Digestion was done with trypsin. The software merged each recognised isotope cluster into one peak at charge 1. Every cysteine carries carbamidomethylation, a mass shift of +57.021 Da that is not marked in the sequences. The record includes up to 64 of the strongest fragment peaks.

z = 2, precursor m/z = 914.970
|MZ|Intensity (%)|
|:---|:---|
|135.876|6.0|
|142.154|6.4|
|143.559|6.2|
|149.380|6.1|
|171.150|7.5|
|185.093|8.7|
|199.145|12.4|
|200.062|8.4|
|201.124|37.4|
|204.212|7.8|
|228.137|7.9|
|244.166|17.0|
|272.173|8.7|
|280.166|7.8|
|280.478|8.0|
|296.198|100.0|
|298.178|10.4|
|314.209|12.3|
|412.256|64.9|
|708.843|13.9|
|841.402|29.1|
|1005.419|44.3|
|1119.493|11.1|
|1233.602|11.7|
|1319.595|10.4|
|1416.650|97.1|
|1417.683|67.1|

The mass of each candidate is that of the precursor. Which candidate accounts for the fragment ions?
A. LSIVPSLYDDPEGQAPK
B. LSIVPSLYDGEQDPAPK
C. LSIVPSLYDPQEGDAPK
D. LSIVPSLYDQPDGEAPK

LSIVPSLYDGEQDPAPK, option B.

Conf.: very high, 99%
Annotated peaks: 185.093 internal PS, 201.124 b2, 244.166 y2, 296.198 b3-H2O, 298.178 y3-NH3, 314.209 b3, 412.256 y4, 708.843 y13(2+), 841.402 y8, 1119.493 y10, 1319.595 y12, 1416.650 y13, 1417.683 b13